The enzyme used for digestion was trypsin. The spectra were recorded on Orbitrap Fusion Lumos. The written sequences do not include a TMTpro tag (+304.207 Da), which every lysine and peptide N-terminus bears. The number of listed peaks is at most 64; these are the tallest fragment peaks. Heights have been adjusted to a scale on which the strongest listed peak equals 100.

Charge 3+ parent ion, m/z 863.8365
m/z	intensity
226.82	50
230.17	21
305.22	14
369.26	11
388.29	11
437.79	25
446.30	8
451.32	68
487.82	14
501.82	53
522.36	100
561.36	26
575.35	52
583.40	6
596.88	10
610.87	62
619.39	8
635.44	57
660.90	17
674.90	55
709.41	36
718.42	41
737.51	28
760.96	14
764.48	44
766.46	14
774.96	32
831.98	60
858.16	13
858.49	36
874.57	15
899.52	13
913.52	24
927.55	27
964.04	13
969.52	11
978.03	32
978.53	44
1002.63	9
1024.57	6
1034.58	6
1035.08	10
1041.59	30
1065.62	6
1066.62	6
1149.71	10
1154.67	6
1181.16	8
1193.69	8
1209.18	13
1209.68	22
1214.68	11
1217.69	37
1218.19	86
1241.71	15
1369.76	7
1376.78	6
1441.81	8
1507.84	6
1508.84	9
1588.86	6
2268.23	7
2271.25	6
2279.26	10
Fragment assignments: 451.32: y1 +K | 522.36: y2 +A | 635.44: y3 +I | 764.48: y4 +E | 927.55: y5 +Y | 1041.59: y6 +N | 1154.67: y7 +L | 1241.71: y8 +S | 1369.76: y9 +Q | 737.51: b1 +K | 369.26: b1(2+) | 874.57: b2 +H | 437.79: b2(2+) | 1002.63: b3 +Q | 501.82: b3(2+) | 1149.71: b4 +F | 575.35: b4(2+) | 610.87: b5(2+) +A | 674.90: b6(2+) +Q | 718.42: b7(2+) +S | 774.96: b8(2+) +L | 831.98: b9(2+) +N | 913.52: b10(2+) +Y | 978.03: b11(2+) +E | 1034.58: b12(2+) +I | 1024.57: y6-17 | 709.41: b7-18(2+) | 969.52: b11-17(2+) | 858.16: prec-17(3+) | 305.22: whole tag | 858.49: prec-17(3+) 13C | 978.53: b11(2+) 13C | 1035.08: b12(2+) 13C
Peptide call: KHQFAQSLNYEIAK [almost certain]
Chemical formula: C100[13C]21H192N24[15N]6O31
Calculated monoisotopic mass: 2588.4896 Da
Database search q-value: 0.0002
Precursor neutral mass: 2588.488 Da
Order not shown by the fragments: none